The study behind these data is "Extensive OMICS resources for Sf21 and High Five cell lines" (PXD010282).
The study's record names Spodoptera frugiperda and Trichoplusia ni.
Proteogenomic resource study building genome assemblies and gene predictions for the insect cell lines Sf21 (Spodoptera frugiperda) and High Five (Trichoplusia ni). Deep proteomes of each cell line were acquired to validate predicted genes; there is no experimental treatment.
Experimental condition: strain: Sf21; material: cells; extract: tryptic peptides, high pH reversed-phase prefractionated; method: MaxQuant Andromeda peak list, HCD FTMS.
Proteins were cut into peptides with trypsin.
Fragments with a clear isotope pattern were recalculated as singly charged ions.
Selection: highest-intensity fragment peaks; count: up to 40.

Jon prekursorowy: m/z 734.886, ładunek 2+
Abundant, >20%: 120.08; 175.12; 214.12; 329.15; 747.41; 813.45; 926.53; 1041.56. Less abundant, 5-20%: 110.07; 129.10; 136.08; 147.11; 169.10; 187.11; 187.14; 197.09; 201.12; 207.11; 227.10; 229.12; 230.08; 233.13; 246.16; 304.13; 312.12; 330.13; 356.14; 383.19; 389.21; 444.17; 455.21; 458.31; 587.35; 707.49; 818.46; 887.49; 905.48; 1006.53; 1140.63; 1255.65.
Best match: VNDVDLPEEVIAR
Confidence in the match: firm
Formula: C63H105N17O23
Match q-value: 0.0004
Precursor neutral mass: 1467.757 Da
Stretches of unproven order: V1-N2, P7-E8, V10-I11
Peaks accounted for: 175.12 y1 | 197.09 b2-NH3 | 201.12 internal DL-CO | 214.12 b2 | 227.10 internal PE | 229.12 internal DL | 230.08 internal ND | 246.16 y2 | 312.12 b3-NH3 | 329.15 b3 | 330.13 internal DVD | 356.14 internal PEE | 444.17 internal NDVD | 455.21 internal DLPE | 458.31 y4 | 587.35 y5 | 813.45 y7 | 926.53 y8 | 1041.56 y9 | 1140.63 y10 | 1255.65 y11